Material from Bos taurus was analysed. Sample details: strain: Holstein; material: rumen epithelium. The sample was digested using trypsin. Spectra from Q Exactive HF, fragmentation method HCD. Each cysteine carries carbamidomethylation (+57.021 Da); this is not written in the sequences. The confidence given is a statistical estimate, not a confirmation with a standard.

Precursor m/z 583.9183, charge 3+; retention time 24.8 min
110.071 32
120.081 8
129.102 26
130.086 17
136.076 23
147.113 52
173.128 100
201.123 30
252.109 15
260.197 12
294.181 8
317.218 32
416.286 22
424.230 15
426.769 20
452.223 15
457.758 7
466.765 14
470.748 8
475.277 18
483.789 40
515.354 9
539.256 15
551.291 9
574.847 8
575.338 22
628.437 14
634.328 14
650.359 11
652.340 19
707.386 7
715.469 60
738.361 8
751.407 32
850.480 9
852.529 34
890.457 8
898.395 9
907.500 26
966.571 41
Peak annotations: 147.113 y1 +K | 294.181 y2 +F | 738.361 y6 | 898.395 y7 +C | 129.102 y1-H2O | 130.086 y1-NH3 | 120.081 immonium F | 136.076 immonium Y
Likeliest peptide: VDKDCAYCTDEVFK
Match confidence: 0.90
Also possible: none found
Molecular formula: C74H112N18O27S2; Monoisotopic mass: 1748.7386 Da; Precursor error: -3.1 ppm; Bond coverage: 4 of 13; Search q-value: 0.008; Organism: Bos taurus; Stretches of unproven order: V1-Y7, T9-V12